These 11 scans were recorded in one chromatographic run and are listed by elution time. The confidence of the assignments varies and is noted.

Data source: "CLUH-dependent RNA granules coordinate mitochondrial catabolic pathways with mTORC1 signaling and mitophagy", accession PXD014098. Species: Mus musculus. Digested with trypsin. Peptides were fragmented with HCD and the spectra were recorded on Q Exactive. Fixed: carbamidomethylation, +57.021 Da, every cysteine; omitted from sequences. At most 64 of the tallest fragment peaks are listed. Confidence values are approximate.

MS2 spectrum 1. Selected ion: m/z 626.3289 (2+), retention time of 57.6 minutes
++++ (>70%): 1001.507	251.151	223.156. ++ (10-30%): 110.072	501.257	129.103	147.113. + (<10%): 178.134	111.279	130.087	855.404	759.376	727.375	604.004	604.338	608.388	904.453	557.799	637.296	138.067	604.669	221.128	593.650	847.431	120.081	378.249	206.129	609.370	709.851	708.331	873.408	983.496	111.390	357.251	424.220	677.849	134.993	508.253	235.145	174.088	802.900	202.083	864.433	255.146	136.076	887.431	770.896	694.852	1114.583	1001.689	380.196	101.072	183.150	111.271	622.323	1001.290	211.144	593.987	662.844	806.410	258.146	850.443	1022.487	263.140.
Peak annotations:
| m/z | ion |
|---|---|
| 147.113 | y1 |
| 622.323 | y5 |
| 847.431 | y7 |
| 424.220 | y7 2+ |
| 904.453 | y8 |
| 1001.507 | y9 |
| 501.257 | y9 2+ |
| 1114.583 | y10 |
| 557.799 | y10 2+ |
| 251.151 | b2 |
| 759.376 | b7 |
| 380.196 | b7 2+ |
| 887.431 | b8 |
| 129.103 | y1-H2O |
| 130.087 | y1-NH3 |
| 223.156 | a2 |
| 183.150 | int LP-CO |
| 211.144 | int LP |
| 637.296 | int PGPQQ[+0.9840]Q |
| 101.072 | Q immonium |
| 110.072 | H immonium |
| 120.081 | F immonium |
Best hit: HLPGPQQ[+0.9840]QAFK
Assignment confidence: high, 90%
Other possibilities: HLPGPQ[+0.9840]QQAFK (very low, 5%)
Explained intensity: 77%
Order not fixed by the main ion series: P5-Q6, A9-F10

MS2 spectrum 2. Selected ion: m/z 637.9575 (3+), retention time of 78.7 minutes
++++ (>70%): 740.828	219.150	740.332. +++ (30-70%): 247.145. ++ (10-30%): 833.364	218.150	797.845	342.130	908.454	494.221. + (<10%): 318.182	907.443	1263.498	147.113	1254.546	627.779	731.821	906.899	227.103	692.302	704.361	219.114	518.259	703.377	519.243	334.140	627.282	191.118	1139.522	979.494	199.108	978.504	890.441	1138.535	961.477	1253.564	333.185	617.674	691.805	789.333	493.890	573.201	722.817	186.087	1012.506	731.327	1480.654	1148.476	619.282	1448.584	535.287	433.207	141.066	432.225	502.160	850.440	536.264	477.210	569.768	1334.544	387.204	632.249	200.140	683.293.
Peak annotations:
| m/z | ion |
|---|---|
| 147.113 | y1 |
| 218.150 | y2 |
| 518.259 | y5 |
| 703.377 | y7 |
| 850.440 | y8 |
| 978.504 | y10 |
| 1138.535 | y11 |
| 569.768 | y11 2+ |
| 1253.564 | y12 |
| 627.282 | y12 2+ |
| 691.805 | y13 2+ |
| 740.332 | y14 2+ |
| 797.845 | y15 2+ |
| 833.364 | y16 2+ |
| 906.899 | y17 2+ |
| 247.145 | b2 |
| 318.182 | b3 |
| 433.207 | b4 |
| 200.140 | y2-H2O |
| 890.441 | y9-NH3 |
| 961.477 | y10-NH3 |
| 683.293 | y13-NH3 2+ |
| 731.327 | y14-H2O 2+ |
| 731.821 | y14-NH3 2+ |
| 789.333 | y15-NH3 2+ |
| 219.150 | a2 |
| 186.087 | int NA |
| 191.118 | int FA-CO |
| 199.108 | int PE-CO |
| 219.114 | int FA |
| 227.103 | int PE |
| 334.140 | int FAN[+0.9840] |
| 342.130 | int N[+0.9840]PE |
| 502.160 | int PEDC |
| 573.201 | int PEDCA |
| 627.779 | y12 2+ M+1 |
| 692.302 | y13 2+ M+1 |
| 740.828 | y14 2+ M+1 |
Best hit: VFAN[+0.9840]PEDCAGFGKGENAK
Assignment confidence: low, 55%
Other possibilities: VFANPEDCAGFGKGEN[+0.9840]AK (very low, 35%)

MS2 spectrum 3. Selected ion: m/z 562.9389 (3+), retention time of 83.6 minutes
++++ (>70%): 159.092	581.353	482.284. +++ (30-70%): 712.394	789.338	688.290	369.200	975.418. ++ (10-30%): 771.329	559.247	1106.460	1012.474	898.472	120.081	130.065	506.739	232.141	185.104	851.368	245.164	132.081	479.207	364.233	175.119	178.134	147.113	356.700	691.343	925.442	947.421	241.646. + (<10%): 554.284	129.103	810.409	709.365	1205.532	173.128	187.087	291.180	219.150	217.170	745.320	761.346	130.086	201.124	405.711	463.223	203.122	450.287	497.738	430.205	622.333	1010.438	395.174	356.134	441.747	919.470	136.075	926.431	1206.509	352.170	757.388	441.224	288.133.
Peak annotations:
| m/z | ion |
|---|---|
| 175.119 | y1 |
| 232.141 | y2 |
| 369.200 | y3 |
| 185.104 | y3 2+ |
| 482.284 | y4 |
| 241.646 | y4 2+ |
| 581.353 | y5 |
| 291.180 | y5 2+ |
| 712.394 | y6 |
| 356.700 | y6 2+ |
| 898.472 | y7 |
| 430.205 | b4 |
| 559.247 | b5 |
| 688.290 | b6 |
| 789.338 | b7 |
| 395.174 | b7 2+ |
| 975.418 | b8 |
| 1106.460 | b9 |
| 1205.532 | b10 |
| 352.170 | y3-NH3 |
| 441.224 | y7-NH3 2+ |
| 771.329 | b7-H2O |
| 479.207 | b8-H2O 2+ |
| 761.346 | a7 |
| 947.421 | a8 |
| 288.133 | int TW |
| 159.092 | W immonium |
Best hit: RN[+0.9840]SAEETWMVIHGR
Assignment confidence: high, 90%
Explained intensity: 67%
Order not fixed by the main ion series: R1-A4

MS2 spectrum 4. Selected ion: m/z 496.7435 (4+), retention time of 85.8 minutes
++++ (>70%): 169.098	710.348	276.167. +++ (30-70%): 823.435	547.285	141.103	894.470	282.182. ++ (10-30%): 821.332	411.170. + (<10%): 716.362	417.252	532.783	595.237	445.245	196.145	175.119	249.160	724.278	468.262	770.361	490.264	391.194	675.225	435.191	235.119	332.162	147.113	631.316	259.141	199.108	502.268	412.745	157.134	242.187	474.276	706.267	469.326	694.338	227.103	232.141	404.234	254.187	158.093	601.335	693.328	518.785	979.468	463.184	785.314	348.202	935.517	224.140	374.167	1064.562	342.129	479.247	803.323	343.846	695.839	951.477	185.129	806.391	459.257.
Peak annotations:
| m/z | ion |
|---|---|
| 147.113 | y1 |
| 595.237 | y4 |
| 724.278 | y5 |
| 821.332 | y6 |
| 411.170 | y6 2+ |
| 242.187 | b2 |
| 404.234 | b7 2+ |
| 935.517 | b8 |
| 468.262 | b8 2+ |
| 1064.562 | b9 |
| 532.783 | b9 2+ |
| 463.184 | y3-NH3 |
| 706.267 | y5-H2O |
| 803.323 | y6-H2O |
| 459.257 | b8-H2O 2+ |
Best hit: IKPHLMSQEVPEDW[+31.9898]DK
Assignment confidence: low, 40%

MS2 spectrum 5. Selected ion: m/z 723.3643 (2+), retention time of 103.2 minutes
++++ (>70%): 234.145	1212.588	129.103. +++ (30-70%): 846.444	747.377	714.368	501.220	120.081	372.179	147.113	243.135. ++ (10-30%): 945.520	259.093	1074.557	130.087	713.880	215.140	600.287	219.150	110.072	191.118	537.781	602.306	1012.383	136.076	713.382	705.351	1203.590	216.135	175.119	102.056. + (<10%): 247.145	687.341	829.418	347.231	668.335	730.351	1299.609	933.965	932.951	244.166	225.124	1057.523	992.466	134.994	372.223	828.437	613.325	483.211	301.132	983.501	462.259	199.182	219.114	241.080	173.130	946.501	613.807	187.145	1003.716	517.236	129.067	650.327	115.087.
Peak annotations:
| m/z | ion |
|---|---|
| 147.113 | y1 |
| 234.145 | y2 |
| 747.377 | y7 |
| 846.444 | y8 |
| 945.520 | y9 |
| 1074.557 | y10 |
| 537.781 | y10 2+ |
| 1203.590 | y11 |
| 602.306 | y11 2+ |
| 243.135 | b2 |
| 372.179 | b3 |
| 501.220 | b4 |
| 600.287 | b5 |
| 1212.588 | b11 |
| 1299.609 | b12 |
| 129.103 | y1-H2O |
| 130.087 | y1-NH3 |
| 216.135 | y2-H2O |
| 730.351 | y7-NH3 |
| 828.437 | y8-H2O |
| 829.418 | y8-NH3 |
| 1057.523 | y10-NH3 |
| 650.327 | y12-NH3 2+ |
| 225.124 | b2-H2O |
| 483.211 | b4-H2O |
| 102.056 | a1 |
| 215.140 | a2 |
| 714.368 | precursor-H2O 2+ |
| 259.093 | int EE |
Best hit: [+27.9949]-TIEEVVGRANDSK
Assignment confidence: moderate, 80%
Other possibilities: T[+27.9949]IEEVVGRANDSK (very low, 5%)

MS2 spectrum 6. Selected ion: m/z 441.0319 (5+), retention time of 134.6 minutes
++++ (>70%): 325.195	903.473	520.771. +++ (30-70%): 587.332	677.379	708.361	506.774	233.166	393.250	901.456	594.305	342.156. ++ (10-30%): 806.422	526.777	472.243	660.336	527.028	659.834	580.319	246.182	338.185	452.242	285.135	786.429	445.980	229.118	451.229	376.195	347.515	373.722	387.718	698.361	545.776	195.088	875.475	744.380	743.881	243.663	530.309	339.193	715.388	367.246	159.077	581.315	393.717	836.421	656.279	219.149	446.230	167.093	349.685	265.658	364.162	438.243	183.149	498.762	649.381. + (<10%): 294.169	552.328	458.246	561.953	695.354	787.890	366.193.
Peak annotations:
| m/z | ion |
|---|---|
| 246.182 | y2 |
| 393.250 | y3 |
| 530.309 | y4 |
| 265.658 | y4 2+ |
| 587.332 | y5 |
| 294.169 | y5 2+ |
| 715.388 | y6 |
| 786.429 | y7 |
| 393.717 | y7 2+ |
| 901.456 | y8 |
| 451.229 | y8 2+ |
| 367.246 | b3 |
| 677.379 | b5 |
| 339.193 | b5 2+ |
| 387.718 | b6 2+ |
| 903.473 | b7 |
| 452.242 | b7 2+ |
| 520.771 | b8 2+ |
| 347.515 | b8 3+ |
| 594.305 | b9 2+ |
| 708.361 | b11 2+ |
| 743.881 | b12 2+ |
| 836.421 | b14 2+ |
| 698.361 | y6-NH3 |
| 349.685 | y6-NH3 2+ |
| 183.149 | a2 |
| 649.381 | a5 |
| 875.475 | a7 |
| 167.093 | int GH-CO |
| 195.088 | int GH |
| 229.118 | int LD |
| 285.135 | int HF |
| 342.156 | int GHF |
| 364.162 | int PEH |
| 744.380 | b12 2+ M+1 |
Best hit: PLRFYPEHFLDAQGHFVK
Assignment confidence: very high, 99%
Explained intensity: 58%
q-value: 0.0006
Order not fixed by the main ion series: P1-R3, F4-Y5, V17-K18

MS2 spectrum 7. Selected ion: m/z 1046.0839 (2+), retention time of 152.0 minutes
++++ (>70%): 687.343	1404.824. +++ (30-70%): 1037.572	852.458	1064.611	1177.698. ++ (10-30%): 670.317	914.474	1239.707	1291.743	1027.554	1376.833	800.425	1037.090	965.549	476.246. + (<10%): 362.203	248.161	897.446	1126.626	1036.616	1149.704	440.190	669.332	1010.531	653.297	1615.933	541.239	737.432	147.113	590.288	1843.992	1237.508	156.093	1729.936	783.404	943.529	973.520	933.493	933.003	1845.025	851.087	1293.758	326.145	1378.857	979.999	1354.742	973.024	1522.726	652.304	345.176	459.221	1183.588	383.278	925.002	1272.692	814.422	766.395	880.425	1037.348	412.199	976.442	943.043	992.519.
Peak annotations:
| m/z | ion |
|---|---|
| 147.113 | y1 |
| 248.161 | y2 |
| 362.203 | y3 |
| 476.246 | y4 |
| 590.288 | y5 |
| 687.343 | y6 |
| 800.425 | y7 |
| 914.474 | y8 |
| 1027.554 | y9 |
| 1126.626 | y10 |
| 1239.707 | y11 |
| 1354.742 | y12 |
| 933.003 | y17 2+ |
| 383.278 | b3 |
| 737.432 | b7 |
| 852.458 | b8 |
| 965.549 | b9 |
| 1064.611 | b10 |
| 1177.698 | b11 |
| 1291.743 | b12 |
| 1404.824 | b13 |
| 1615.933 | b15 |
| 1729.936 | b16 |
| 1843.992 | b17 |
| 973.024 | b18 2+ |
| 345.176 | y3-NH3 |
| 459.221 | y4-NH3 |
| 669.332 | y6-H2O |
| 670.317 | y6-NH3 |
| 783.404 | y7-NH3 |
| 897.446 | y8-NH3 |
| 1010.531 | y9-NH3 |
| 1036.616 | a10 |
| 1149.704 | a11 |
| 1376.833 | a13 |
| 1037.090 | precursor-H2O 2+ |
| 1037.572 | precursor-NH3 2+ |
| 326.145 | int PNN |
| 440.190 | int PNNN |
| 541.239 | int PNNNT |
| 973.520 | b18 2+ M+1 |
Best hit: LIRD[-18.0106]GSIDLVINLPNNNTK
Assignment confidence: moderate, 65%
Other possibilities: LIRDGS[-18.0106]IDLVINLPNNNTK (very low, 20%)

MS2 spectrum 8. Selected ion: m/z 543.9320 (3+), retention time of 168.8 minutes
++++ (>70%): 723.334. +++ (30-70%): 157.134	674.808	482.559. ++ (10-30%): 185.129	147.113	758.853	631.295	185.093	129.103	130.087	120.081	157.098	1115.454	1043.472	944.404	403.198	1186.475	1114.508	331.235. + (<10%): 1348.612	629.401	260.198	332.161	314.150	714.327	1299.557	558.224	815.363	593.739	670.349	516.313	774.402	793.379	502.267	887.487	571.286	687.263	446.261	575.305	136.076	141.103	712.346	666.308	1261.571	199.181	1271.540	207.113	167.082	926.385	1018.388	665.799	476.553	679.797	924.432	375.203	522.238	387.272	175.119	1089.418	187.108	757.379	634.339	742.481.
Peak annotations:
| m/z | ion |
|---|---|
| 147.113 | y1 |
| 260.198 | y2 |
| 331.235 | y3 |
| 446.261 | y4 |
| 575.305 | y5 |
| 793.379 | y7 |
| 944.404 | y8 |
| 1043.472 | y9 |
| 522.238 | y9 2+ |
| 1114.508 | y10 |
| 1261.571 | y11 |
| 631.295 | y11 2+ |
| 1348.612 | y12 |
| 674.808 | y12 2+ |
| 723.334 | y13 2+ |
| 482.559 | y13 3+ |
| 758.853 | y14 2+ |
| 185.129 | b2 |
| 1299.557 | b12 |
| 129.103 | y1-H2O |
| 130.087 | y1-NH3 |
| 926.385 | y8-H2O |
| 665.799 | y12-H2O 2+ |
| 714.327 | y13-H2O 2+ |
| 157.134 | a2 |
| 157.098 | int PS-CO |
| 167.082 | int PS-H2O |
| 185.093 | int PS |
| 314.150 | int PSF-H2O |
| 332.161 | int PSF |
| 403.198 | int APSF |
| 502.267 | int PSFAV |
| 120.081 | F immonium |
Best hit: IAPSFAVESMEDALK with a sodium ion in place of a proton (+21.982 Da) (unlocalised)
Assignment confidence: high, 90%

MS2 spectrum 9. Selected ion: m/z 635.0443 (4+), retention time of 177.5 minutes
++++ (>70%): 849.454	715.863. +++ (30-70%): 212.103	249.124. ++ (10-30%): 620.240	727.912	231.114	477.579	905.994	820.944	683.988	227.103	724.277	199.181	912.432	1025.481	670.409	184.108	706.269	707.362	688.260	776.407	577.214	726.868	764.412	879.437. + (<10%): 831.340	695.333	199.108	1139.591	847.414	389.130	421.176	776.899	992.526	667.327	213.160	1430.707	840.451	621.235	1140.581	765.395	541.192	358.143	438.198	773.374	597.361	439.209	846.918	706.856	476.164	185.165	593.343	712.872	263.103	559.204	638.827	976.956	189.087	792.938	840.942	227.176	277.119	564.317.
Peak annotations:
| m/z | ion |
|---|---|
| 593.343 | y5 |
| 765.395 | y7 |
| 879.437 | y8 |
| 992.526 | y9 |
| 1139.591 | y10 |
| 638.827 | y11 2+ |
| 667.327 | y12 2+ |
| 1430.707 | y13 |
| 715.863 | y13 2+ |
| 477.579 | y13 3+ |
| 773.374 | y14 2+ |
| 846.918 | y15 2+ |
| 912.432 | y16 2+ |
| 976.956 | y17 2+ |
| 1025.481 | y18 2+ |
| 683.988 | y18 3+ |
| 277.119 | b2 |
| 707.362 | y13-NH3 2+ |
| 249.124 | a2 |
| 358.143 | int PEM |
| 438.198 | int PNPE |
| 439.209 | int PGHF |
| 620.240 | int PEMFD |
| 847.414 | y15 2+ M+1 |
Best hit: EFPNPEMFDPGHFLNGN[+0.9840]GNFKK
Assignment confidence: low, 50%
Other possibilities: EFPNPEMFDPGHFLN[+0.9840]GNGNFKK (low, 45%)

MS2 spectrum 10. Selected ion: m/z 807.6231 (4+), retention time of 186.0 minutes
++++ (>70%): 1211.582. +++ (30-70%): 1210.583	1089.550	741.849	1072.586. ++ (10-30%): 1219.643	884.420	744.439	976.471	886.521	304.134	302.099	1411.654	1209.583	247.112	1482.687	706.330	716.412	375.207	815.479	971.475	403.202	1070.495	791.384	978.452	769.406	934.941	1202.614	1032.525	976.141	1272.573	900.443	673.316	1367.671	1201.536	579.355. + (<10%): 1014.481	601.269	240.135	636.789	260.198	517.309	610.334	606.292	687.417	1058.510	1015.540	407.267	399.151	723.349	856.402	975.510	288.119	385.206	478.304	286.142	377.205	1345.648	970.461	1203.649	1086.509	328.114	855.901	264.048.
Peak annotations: -
Best hit: none found

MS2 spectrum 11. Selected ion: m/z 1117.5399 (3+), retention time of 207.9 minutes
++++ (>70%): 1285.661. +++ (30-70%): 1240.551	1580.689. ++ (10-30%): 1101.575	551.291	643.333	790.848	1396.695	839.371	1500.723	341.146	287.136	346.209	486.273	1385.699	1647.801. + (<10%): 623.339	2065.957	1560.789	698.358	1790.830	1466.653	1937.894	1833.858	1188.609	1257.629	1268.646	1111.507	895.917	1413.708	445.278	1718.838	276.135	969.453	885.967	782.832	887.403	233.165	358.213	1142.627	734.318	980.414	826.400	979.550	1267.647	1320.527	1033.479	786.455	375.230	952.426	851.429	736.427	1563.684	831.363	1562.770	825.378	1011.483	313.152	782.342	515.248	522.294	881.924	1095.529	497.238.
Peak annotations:
| m/z | ion |
|---|---|
| 346.209 | y3 |
| 445.278 | y4 |
| 786.455 | y7 |
| 1101.575 | y10 |
| 551.291 | y10 2+ |
| 1188.609 | y11 |
| 1285.661 | y12 |
| 643.333 | y12 2+ |
| 1413.708 | y13 |
| 1560.789 | y14 |
| 885.967 | y16 2+ |
| 851.429 | b7 |
| 1111.507 | b9 |
| 1240.551 | b10 |
| 1466.653 | b12 |
| 1580.689 | b13 |
| 790.848 | b13 2+ |
| 839.371 | b14 2+ |
| 1790.830 | b15 |
| 895.917 | b15 2+ |
| 1937.894 | b16 |
| 969.453 | b16 2+ |
| 2065.957 | b17 |
| 1033.479 | b17 2+ |
| 1267.647 | y12-H2O |
| 1268.646 | y12-NH3 |
| 1396.695 | y13-NH3 |
| 698.358 | y13-H2O 2+ |
| 782.342 | b13-NH3 2+ |
| 887.403 | b15-NH3 2+ |
| 233.165 | a2 |
| 276.135 | int FQ |
| 313.152 | int QPS |
| 341.146 | int PEN |
| 358.213 | int PLF |
| 486.273 | int PLFQ |
Best hit: FILD[-18.0106]GWHEMEPENPLFQPSPSMNNLVAQK
Assignment confidence: moderate, 70%
Other possibilities: FILDGWHE[-18.0106]MEPENPLFQPSPSMNNLVAQK (very low, 10%)